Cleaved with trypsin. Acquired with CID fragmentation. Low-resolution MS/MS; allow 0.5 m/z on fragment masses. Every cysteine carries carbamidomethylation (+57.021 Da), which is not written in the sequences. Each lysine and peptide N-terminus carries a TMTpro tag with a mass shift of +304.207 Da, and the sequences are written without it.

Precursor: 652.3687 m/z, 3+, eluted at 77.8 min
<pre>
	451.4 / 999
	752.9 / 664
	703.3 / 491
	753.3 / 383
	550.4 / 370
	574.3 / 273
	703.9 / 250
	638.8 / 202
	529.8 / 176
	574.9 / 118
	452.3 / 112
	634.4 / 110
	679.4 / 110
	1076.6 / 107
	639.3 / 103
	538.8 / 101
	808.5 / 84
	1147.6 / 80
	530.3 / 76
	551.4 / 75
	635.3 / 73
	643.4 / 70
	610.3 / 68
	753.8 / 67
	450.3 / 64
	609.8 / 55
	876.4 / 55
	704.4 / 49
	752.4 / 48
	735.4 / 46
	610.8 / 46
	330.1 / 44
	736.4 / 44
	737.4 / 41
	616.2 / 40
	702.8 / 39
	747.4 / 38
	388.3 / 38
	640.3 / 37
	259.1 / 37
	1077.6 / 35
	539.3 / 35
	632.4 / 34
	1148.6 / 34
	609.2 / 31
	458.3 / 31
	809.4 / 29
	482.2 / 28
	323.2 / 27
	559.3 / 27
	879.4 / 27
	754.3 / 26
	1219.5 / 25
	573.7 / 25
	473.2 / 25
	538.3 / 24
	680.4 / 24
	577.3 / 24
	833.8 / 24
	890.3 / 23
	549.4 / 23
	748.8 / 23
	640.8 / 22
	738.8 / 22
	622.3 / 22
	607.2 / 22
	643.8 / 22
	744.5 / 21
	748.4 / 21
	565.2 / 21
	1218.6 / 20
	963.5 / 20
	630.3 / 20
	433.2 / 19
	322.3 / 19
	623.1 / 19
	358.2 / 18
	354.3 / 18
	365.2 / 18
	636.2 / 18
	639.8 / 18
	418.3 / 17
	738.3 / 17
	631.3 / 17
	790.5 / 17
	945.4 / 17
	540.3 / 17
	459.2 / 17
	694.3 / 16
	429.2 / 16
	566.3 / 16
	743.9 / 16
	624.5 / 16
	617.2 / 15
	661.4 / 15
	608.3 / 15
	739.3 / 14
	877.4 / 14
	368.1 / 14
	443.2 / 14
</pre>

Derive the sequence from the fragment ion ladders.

The uncharged mass of the precursor at m/z 652.3687 (3+) is 1954.084 Da.

y ladder from the C-terminus, baseline water + proton = 19.018:
y1 451.4: +432.4 = K(+304.21)
y2 550.4: +99.0 = V
y3 679.4: +129.0 = E
y4 808.5: +129.1 = E
y5 879.4: +70.9 = A
From: last y ion; to: whole peptide (MH+); difference: 1075.7 = an unread stretch

The b ladder begins at 1.007 (a proton) and is read from the N-terminus:
b(n) 747.4: +746.4 = an unread stretch
b(n) 876.4: +129.0 = E
b(n) 963.5: +87.1 = S
b(n) 1076.6: +113.1 = L/I
b(n) 1147.6: +71.0 = A

Putting the steps together: [746.4 Da]ESLAEEVK. This is not a full sequence. Each L may be isoleucine.

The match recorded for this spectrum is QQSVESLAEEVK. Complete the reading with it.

746.4 Da is (+304.21)-QQSV, whose residues add up to 746.425.
Total: 1954.087 Da calculated, 1954.084 Da from the precursor.

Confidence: secure
Peak identities: 451.4 y1; 452.3 y1 iso1; 482.2 b6++; 529.8 b7-H2O++; 538.8 b7++; 550.4 y2; 551.4 y2 iso1; 574.3 b8++; 638.8 b9++; 679.4 y3; 680.4 y3 iso1; 703.3 b10++; 747.4 b4; 748.4 b4 iso1; 752.9 b11++; 808.5 y4; 809.4 y4 iso1; 876.4 b5; 877.4 b5 iso1; 879.4 y5; 963.5 b6; 1076.6 b7; 1077.6 b7 iso1; 1147.6 b8; 1148.6 b8 iso1